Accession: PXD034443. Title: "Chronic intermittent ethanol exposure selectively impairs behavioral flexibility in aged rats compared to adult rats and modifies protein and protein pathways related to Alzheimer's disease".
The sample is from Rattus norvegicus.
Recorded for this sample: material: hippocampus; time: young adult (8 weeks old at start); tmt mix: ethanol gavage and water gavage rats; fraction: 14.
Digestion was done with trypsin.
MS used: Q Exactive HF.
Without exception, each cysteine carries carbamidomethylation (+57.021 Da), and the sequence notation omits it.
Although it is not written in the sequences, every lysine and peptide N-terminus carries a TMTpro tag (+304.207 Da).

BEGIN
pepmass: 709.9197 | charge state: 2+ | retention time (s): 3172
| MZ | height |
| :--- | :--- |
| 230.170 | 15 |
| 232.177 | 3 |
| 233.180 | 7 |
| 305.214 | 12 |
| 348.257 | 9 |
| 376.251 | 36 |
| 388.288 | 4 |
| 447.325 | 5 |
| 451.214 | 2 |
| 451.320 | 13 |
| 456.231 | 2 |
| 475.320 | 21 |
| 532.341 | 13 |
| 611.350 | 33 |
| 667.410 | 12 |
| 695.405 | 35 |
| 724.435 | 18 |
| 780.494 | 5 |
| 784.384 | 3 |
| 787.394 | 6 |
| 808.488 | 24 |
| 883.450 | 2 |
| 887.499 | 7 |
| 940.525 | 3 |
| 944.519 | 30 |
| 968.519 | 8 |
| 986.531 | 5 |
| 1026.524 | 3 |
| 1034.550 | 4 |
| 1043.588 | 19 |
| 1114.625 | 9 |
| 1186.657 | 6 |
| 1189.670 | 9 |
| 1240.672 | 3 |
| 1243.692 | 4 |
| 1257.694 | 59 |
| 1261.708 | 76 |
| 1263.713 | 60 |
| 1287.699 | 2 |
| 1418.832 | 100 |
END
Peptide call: AVGYICK
How sure: very strong
Also possible: -
Formula: C52[13C]14H109N11[15N]4O16S
Theoretical neutral mass: 1417.8249 Da
Error: -0.0 ppm
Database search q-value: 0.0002
Taxon: Rattus norvegicus
Neutral mass: 1417.825 Da
Residues whose order the peaks leave open: none
Fragment annotation:
- y1, 451.320
- y2, 611.350
- y3, 724.435
- y4, 887.499
- y5, 944.519
- y6, 1043.588
- b1, 376.251
- b2, 475.320
- b3, 532.341
- b4, 695.405
- b5, 808.488
- b6, 968.519
- a1, 348.257
- a2, 447.325
- a4, 667.410
- a5, 780.494
- a6, 940.525
- precursor, 1418.832
- tag ion, 305.214